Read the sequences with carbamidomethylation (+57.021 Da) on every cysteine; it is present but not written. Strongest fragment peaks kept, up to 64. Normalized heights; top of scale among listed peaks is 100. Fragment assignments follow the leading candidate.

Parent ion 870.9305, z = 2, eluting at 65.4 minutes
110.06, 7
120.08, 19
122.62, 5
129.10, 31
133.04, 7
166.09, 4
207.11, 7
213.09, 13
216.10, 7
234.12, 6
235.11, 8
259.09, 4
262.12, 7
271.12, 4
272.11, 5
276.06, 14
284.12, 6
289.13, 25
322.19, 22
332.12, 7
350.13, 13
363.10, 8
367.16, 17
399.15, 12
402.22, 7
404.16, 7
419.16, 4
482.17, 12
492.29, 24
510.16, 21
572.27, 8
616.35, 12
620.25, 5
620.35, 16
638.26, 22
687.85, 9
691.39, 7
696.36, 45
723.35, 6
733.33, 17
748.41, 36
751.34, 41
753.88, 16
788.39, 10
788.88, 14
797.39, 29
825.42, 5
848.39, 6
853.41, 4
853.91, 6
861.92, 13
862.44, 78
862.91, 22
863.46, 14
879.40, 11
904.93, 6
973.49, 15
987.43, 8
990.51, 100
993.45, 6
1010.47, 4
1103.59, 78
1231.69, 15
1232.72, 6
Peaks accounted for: 120.08 imm(F), 133.04 imm(C(cam)), 166.09 y1+, 207.11 a2+, 235.11 b2+, 276.06 internal-DC, 289.13 internal-CK, 322.19 y2+, 332.12 b3-H2O+, 350.13 b3+, 363.10 internal-SDC, 402.22 internal-CKI, 404.16 internal-DCK, 482.17 a4+, 492.29 y4+, 510.16 b4+, 616.35 y11++, 620.25 b5-H2O+, 620.35 y5+, 638.26 b5+, 687.85 y12-NH3++, 691.39 y6+, 696.36 y12++, 723.35 a6+, 733.33 b6-H2O+, 748.41 y7+, 751.34 b6+, 753.88 y13++, 788.39 b14++, 788.88 y14-NH3++, 797.39 y14++, 861.92 p-H2O++, 879.40 b7+, 973.49 y9-NH3+, 990.51 y9+, 993.45 b8+, 1103.59 y10+, 1231.69 y11+
Peptide call: FSDCKIQNGAQGIRF [0.99]
Modifications: only the fixed ones | Molecular formula: C75H117N23O23S | Calculated monoisotopic mass: 1739.8413 Da | Error: +2.9 ppm | Intensity explained: 71% | Bonds covered: 13 of 14 | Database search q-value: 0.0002 | Source protein: Heterogeneous nuclear ribonucleoprotein H (HNRNPH1, P31943) | Protein's organism: Homo sapiens | Neutral mass: 1739.846 Da | Residues whose order the peaks leave open: G12-I13

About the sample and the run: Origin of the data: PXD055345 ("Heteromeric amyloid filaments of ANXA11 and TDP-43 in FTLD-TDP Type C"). Species sampled: Homo sapiens. Conditions of this sample: material: prefrontal cortex, sarkosyl-insoluble filament extract; clinical group: FTLD-TDP type C; extract: sarkosyl-insoluble, chymotrypsin digest; fraction: 1. Digestion of the proteins employed chymotrypsin. Spectra were acquired by HCD fragmentation; the instrument was Q Exactive Plus.